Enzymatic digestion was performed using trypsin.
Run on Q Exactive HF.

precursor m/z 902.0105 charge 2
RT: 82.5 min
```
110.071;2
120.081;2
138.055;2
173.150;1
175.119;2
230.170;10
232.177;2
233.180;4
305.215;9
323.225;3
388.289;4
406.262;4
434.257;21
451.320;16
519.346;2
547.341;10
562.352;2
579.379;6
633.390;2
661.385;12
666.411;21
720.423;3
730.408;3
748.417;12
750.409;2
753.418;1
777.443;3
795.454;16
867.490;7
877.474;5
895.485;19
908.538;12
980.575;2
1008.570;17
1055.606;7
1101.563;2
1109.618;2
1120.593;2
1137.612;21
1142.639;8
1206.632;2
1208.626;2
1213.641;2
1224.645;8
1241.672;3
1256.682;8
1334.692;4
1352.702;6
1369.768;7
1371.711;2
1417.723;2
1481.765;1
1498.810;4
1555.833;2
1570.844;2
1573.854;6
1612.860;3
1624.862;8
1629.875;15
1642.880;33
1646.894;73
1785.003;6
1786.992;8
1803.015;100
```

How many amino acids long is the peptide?
Peptide length = 10 residues.

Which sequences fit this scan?
(+304.21)-ELNSFLESQK(+304.21) 99%

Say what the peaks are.
m/z 1803.015: p
m/z 434.257: b1
m/z 1137.612: b7
m/z 666.411: y3
m/z 895.485: b5
m/z 1008.570: b6
m/z 795.454: y4
m/z 451.320: y1
m/z 748.417: b4
m/z 661.385: b3
m/z 908.538: y5
m/z 547.341: b2
m/z 305.215: tag ion
m/z 1256.682: y8
m/z 1224.645: b8
m/z 1142.639: y7
m/z 1369.768: y9
m/z 867.490: a5
m/z 1055.606: y6
m/z 579.379: y2
m/z 1352.702: b9
m/z 877.474: b5-H2O
m/z 1334.692: b9-H2O
m/z 406.262: a1
m/z 720.423: a4
m/z 777.443: y4-H2O
m/z 730.408: b4-H2O
m/z 980.575: a6
m/z 1206.632: b8-H2O
m/z 120.081: immonium F
m/z 1120.593: b7-NH3
m/z 1109.618: a7
m/z 633.390: a3
m/z 519.346: a2
m/z 562.352: y2-NH3

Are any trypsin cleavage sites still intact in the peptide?
None were missed.

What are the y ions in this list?
y1, y2, y3, y4, y5, y6, y7, y8 and y9.